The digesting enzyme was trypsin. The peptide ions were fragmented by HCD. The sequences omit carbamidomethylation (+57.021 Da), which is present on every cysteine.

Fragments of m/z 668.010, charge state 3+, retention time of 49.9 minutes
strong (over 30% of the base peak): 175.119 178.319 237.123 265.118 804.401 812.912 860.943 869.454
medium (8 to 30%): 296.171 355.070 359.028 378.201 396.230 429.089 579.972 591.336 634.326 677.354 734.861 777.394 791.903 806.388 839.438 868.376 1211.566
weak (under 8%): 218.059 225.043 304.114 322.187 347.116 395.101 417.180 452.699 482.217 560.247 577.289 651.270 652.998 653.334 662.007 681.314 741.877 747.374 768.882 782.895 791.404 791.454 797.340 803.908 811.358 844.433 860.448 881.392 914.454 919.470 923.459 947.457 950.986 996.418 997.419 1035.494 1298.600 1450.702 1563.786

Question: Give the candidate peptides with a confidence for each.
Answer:
  TYIAAENRYESIPYRR, firm, 99%

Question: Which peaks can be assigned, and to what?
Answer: y1 (175.119), a2 (237.123), b2 (265.118), y4 2+ (296.171), b3 (378.201), y6 2+ (396.230), y14 3+ (579.972), y4 (591.336), y15 3+ (634.326), p-H2O 3+ (662.007), y10 2+ (677.354), y11 2+ (741.877), y12-NH3 2+ (768.882), y12 2+ (777.394), y6 (791.454), y13-H2O 2+ (803.908), y13-NH3 2+ (804.401), y13 2+ (812.912), y14-H2O 2+ (860.448), y14-NH3 2+ (860.943), y14 2+ (869.454), b15 2+ (914.454), b8 (919.470), y15 2+ (950.986), b10 (1211.566), b11 (1298.600)